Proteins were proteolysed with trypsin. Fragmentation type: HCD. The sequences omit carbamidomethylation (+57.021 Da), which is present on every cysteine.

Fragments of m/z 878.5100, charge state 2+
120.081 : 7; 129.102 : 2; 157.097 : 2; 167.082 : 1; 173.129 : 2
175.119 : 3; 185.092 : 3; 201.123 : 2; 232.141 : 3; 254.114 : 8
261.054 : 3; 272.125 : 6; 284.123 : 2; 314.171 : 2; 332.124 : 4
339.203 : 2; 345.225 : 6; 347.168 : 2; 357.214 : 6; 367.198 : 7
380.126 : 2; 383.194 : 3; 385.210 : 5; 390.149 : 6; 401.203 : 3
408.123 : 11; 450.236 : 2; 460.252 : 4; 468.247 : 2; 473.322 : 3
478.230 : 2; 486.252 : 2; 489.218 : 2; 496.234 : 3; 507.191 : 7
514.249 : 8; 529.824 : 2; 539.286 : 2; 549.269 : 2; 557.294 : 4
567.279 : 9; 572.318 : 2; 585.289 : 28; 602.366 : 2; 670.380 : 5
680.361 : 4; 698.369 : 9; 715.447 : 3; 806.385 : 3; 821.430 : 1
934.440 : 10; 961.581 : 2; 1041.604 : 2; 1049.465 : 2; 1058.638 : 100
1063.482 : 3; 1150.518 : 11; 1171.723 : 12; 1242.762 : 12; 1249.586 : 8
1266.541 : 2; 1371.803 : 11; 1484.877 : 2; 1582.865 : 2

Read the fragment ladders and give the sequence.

The precursor ion (m/z 878.5100, charge 2+) has a neutral mass of 1755.005 Da.

y series, reading in from the C-terminus, initial value water plus a proton (19.018):
y1 175.119: +156.101 = R
y3 345.225: +170.106 = a mass that would fit A + V, or G + L/I
y4 473.322: +128.097 = K
y5 602.366: +129.044 = E
y6 715.447: +113.081 = L/I
y8 961.581: +246.134 = a mass that would fit F + V
y9 1058.638: +97.057 = P
y10 1171.723: +113.085 = L/I
y11 1242.762: +71.039 = A
y12 1371.803: +129.041 = E
y13 1484.877: +113.074 = L/I
The last y ion falls 271.14 short of MH+, which corresponds to a mass that would fit D + R

b ladder (N-terminus first), start = proton (1.007):
b2 185.092: +184.085 = a mass that would fit P + S
b3 272.125: +87.033 = S
b4 385.210: +113.085 = L/I
b5 514.249: +129.039 = E
b6 585.289: +71.040 = A
b7 698.369: +113.080 = L/I

Together the steps give <gap 184.085>SLEALP<gap 246.134>LEK<gap 170.106>R, with each open stretch written as its mass. Any L could be I.

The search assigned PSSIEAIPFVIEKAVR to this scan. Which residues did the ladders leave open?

- PS: calculated 184.085, observed 184.085
- FV: calculated 246.137, observed 246.134
- AV: calculated 170.106, observed 170.106
Its calculated mass is 1754.993 Da, and the precursor gives 1755.005.

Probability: 99%
Peak annotations:
120.081 → immonium F
157.097 → a2
167.082 → b2-H2O
173.129 → internal SI-CO
175.119 → y1
185.092 → b2
201.123 → internal SI
254.114 → b3-H2O
272.125 → b3
314.171 → internal IEA
345.225 → y3
357.214 → a4
367.198 → b4-H2O
385.210 → b4
401.203 → internal SIEA
473.322 → y4
496.234 → b5-H2O
514.249 → b5
529.824 → y9++
557.294 → a6
567.279 → b6-H2O
585.289 → b6
602.366 → y5
670.380 → a7
680.361 → b7-H2O
698.369 → b7
715.447 → y6
961.581 → y8
1041.604 → y9-NH3
1058.638 → y9
1171.723 → y10
1242.762 → y11
1371.803 → y12
1484.877 → y13